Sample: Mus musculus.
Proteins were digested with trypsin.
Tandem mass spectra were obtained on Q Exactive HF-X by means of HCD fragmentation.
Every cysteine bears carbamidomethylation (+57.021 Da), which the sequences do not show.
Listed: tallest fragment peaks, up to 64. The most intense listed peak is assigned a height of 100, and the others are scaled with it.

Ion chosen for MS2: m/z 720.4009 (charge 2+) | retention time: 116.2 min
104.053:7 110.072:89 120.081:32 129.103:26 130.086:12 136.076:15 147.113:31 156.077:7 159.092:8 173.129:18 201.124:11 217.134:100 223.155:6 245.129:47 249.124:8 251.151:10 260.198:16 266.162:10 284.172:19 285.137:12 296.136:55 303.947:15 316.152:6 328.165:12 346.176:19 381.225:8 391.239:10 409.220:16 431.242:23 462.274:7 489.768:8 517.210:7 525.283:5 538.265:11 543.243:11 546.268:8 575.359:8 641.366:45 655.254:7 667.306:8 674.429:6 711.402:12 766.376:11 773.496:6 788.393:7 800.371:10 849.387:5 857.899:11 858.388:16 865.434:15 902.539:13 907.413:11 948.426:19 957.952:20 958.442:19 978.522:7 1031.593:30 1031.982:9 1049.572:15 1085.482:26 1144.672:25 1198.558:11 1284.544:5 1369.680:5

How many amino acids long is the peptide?
Its length is 13 residues.

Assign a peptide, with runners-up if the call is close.
TGHLEEVVLAMLK - secure

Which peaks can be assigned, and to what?
147.113 -> y1 +K, 260.198 -> y2 +L, 391.239 -> y3 +M, 462.274 -> y4 +A, 575.359 -> y5 +L, 674.429 -> y6 +V, 773.496 -> y7 +V, 902.539 -> y8 +E, 1031.593 -> y9 +E, 1144.672 -> y10 +L, 641.366 -> y11^2 +H, 296.136 -> b3 +TGH, 409.220 -> b4 +L, 538.265 -> b5 +E, 667.306 -> b6 +E, 766.376 -> b7 +V, 865.434 -> b8 +V, 978.522 -> b9 +L, 489.768 -> b9^2, 1049.572 -> b10 +A, 525.283 -> b10^2, 129.103 -> y1-H2O, 130.086 -> y1-NH3, 381.225 -> a4, 711.402 -> precursor-H2O^2, 223.155 -> int(HL-CO), 251.151 -> int(HL), 104.053 -> imm. M, 110.072 -> imm. H

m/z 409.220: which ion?
m/z 409.220 = b4; the first 4 residues (TGHL), charge 1+.

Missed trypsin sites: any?
It has none.

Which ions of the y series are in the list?
y1, y2, y3, y4, y5, y6, y7, y8, y9, y10 and y11.

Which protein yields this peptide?
Annexin A1 (Anxa1, P10107), residues 101 to 113.